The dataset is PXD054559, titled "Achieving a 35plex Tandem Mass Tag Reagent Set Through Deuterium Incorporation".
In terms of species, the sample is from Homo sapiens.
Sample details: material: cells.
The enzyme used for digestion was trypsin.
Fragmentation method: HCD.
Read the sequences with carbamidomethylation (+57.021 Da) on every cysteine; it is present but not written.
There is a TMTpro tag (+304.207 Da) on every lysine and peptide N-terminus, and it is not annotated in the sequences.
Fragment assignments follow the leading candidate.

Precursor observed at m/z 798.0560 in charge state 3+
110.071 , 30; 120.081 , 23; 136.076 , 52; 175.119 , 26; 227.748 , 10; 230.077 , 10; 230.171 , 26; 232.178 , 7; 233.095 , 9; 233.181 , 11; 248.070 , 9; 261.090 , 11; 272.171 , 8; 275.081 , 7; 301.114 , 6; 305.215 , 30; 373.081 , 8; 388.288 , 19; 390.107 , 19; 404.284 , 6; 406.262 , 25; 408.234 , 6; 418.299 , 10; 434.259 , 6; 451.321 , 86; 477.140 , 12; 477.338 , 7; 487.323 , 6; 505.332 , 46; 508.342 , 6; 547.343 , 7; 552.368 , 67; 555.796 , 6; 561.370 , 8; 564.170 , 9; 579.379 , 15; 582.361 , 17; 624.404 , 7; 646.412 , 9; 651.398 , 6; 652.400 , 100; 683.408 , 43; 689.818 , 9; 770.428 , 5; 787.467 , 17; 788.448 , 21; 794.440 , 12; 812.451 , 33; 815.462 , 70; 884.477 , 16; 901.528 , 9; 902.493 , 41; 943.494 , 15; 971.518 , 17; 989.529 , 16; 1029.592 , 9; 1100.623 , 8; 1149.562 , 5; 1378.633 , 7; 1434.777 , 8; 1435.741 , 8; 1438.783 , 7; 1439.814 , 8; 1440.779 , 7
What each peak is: {"y1": 451.32, "y2": 552.37, "y3": 683.41, "y4": 812.45, "y5": 943.49, "b1": 406.26, "b2": 505.33, "b3": 652.40, "b4": 815.46, "b5": 902.49, "b6": 989.53, "b7": 1149.56, "b9": 1378.63, "y4-H2O": 794.44, "b2-H2O": 487.32, "b5-H2O": 884.48, "b6-H2O": 971.52, "a2": 477.34, "a3": 624.40, "a4": 787.47, "internal ND": 230.08, "internal MT": 233.10, "internal SC": 248.07, "internal ME": 261.09, "internal CN": 275.08, "internal NDA": 301.11, "internal CND": 390.11, "internal SCND": 477.14, "Imm-F": 120.08, "Imm-Y": 136.08, "tag ion": 305.22}
Hits:
- TVFYSSCNDAMEMTK (confidence 0.99)
Modifications: only the fixed ones
Elemental formula: C90[13C]14H164N20[15N]4O33S3
Matched intensity: 70%
Bonds covered: 13 of 14
Protein match: Outer kinetochore KNL1 complex subunit KNL1 (KNL1, Q8NG31)
Residues: 453-467
Taxon: Homo sapiens
Precursor neutral mass: 2391.146 Da